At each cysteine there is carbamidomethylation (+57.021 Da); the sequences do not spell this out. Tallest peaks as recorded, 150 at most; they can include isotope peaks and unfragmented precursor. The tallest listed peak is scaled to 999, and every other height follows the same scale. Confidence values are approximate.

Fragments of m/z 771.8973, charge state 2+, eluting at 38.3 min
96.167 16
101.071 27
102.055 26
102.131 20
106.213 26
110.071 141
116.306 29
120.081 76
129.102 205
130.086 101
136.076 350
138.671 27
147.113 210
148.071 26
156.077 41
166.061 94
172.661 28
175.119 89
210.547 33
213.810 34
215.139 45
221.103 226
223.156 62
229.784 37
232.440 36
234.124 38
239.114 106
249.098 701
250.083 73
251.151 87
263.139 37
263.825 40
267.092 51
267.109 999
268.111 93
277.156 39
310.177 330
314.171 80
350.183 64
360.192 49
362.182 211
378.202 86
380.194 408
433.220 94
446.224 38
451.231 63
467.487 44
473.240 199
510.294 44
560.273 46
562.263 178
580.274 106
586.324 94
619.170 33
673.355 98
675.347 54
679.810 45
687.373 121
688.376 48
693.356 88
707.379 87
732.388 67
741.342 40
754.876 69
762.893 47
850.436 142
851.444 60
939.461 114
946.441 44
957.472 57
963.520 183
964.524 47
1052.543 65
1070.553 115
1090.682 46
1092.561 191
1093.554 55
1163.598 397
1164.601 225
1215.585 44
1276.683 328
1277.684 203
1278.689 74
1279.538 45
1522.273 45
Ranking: {"EHLAEIYTLYYK": "secure"}
PTMs: none; Molecular formula: C74H107N15O21; Calculated mass: 1541.7766 Da; Precursor mass error: +2.2 ppm; Matched intensity: 80%; Bond coverage: 11 of 11; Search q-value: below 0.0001; Measured neutral mass: 1541.780 Da
What each peak is:
  102.055 a1
  110.071 imm. H
  129.102 y1-H2O
  130.086 y1-NH3
  136.076 imm. Y
  147.113 y1
  215.139 int TL
  223.156 int HL-CO
  239.114 a2
  249.098 b2-H2O
  251.151 int HL
  267.109 b2
  268.111 b2 isotope
  277.156 int IY
  310.177 y2
  314.171 int LAE
  360.192 int IYT-H2O
  362.182 b3-H2O
  378.202 int IYT
  380.194 b3
  433.220 b4-H2O
  451.231 b4
  473.240 y3
  562.263 b5-H2O
  580.274 b5
  586.324 y4
  675.347 b6-H2O
  687.373 y5
  688.376 y5 isotope
  693.356 b6
  707.379 y11++
  762.893 precursor-H2O++
  850.436 y6
  851.444 y6 isotope
  939.461 b8-H2O
  957.472 b8
  963.520 y7
  964.524 y7 isotope
  1052.543 b9-H2O
  1070.553 b9
  1092.561 y8
  1163.598 y9
  1164.601 y9 isotope
  1276.683 y10
  1277.684 y10 isotope
  1278.689 y10 2nd isotope

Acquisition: Origin (species): Prevotella intermedia ATCC 25611 = DSM 20706. Sample conditions: strain: ATCC 25611. Digestion protease: trypsin. Spectra were acquired on Orbitrap Fusion Lumos.